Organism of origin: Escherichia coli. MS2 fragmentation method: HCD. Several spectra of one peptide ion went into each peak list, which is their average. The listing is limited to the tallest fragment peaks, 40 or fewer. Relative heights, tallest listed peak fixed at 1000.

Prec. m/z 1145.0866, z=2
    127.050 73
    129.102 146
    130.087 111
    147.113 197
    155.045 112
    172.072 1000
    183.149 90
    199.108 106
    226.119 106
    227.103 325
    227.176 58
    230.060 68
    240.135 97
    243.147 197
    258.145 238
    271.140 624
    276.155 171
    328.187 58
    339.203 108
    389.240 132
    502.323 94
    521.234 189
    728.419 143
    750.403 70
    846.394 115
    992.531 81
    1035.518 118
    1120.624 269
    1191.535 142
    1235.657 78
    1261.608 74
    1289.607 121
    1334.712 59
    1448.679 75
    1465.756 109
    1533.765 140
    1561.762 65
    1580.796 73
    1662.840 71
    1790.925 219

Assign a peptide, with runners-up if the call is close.
GNVIDPLDMVDGISLPELLEK plus a sodium ion in place of a proton (+21.982 Da), site not determined [99%]

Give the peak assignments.
129.102 is y1-18; 130.087 is y1-17; 147.113 is y1; 155.045 is b2-17; 172.072 is b2; 199.108 is int PE-28; 227.103 is int PE; 227.176 is int LL; 243.147 is a3; 258.145 is y2-18; 271.140 is b3; 276.155 is y2; 328.187 is int VID; 389.240 is y3; 502.323 is y4; 728.419 is y6; 1191.535 is b11; 1235.657 is y11; 1334.712 is y12; 1448.679 is b14; 1465.756 is y13; 1533.765 is a15; 1561.762 is b15; 1580.796 is y14; 1790.925 is y16

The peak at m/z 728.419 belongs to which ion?
For m/z 728.419, the assignment is y6: the last 6 residues (PELLEK), charge 1+.